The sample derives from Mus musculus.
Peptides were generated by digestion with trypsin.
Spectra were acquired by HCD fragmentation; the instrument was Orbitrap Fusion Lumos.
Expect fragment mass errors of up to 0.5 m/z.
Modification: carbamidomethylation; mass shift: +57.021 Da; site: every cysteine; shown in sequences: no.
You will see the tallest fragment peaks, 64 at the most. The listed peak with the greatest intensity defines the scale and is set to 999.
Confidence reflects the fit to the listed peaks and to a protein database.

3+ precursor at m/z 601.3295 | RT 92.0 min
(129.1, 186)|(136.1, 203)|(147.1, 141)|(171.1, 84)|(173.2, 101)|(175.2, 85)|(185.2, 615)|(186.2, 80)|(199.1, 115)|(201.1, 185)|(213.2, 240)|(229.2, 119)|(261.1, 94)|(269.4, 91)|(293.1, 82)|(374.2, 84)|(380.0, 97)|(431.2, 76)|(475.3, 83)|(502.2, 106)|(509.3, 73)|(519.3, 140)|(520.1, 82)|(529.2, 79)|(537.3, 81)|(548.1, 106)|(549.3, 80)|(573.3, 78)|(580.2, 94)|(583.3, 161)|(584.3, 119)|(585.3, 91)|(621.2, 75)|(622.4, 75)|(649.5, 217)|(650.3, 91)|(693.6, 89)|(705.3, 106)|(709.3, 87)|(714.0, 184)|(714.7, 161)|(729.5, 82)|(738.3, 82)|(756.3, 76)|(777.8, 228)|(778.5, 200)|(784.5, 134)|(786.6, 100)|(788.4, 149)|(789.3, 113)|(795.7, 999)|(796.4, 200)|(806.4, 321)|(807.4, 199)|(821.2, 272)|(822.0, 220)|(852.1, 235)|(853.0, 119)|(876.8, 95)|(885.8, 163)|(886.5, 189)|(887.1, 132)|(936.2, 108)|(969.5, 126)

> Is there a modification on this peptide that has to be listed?
No, nothing to report.

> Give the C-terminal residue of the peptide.
K = lysine.

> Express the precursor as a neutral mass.
Multiplying (m/z − 1.00728) by 3 gives a neutral mass of 1800.967 Da.

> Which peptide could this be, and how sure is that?
VLYESLKYPSFTLNK [99%]

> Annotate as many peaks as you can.
y13 2+ 795.7
a2 185.2
y7 806.4
b2 213.2
y14 2+ 852.1
y11 2+ 649.5
immonium Y 136.1
y7 iso1 807.4
y1-H2O 129.1
y12 2+ 714.0
y1 147.1
y8 969.5
b6 705.3
y2 261.1
y6 709.3
y3 374.2
y4 475.3
y5 622.4

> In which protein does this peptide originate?
NACHT, LRR and PYD domains-containing protein 4F (Nlrp4f, Q66X05), residues 652 to 666.

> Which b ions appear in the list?
b2 and b6.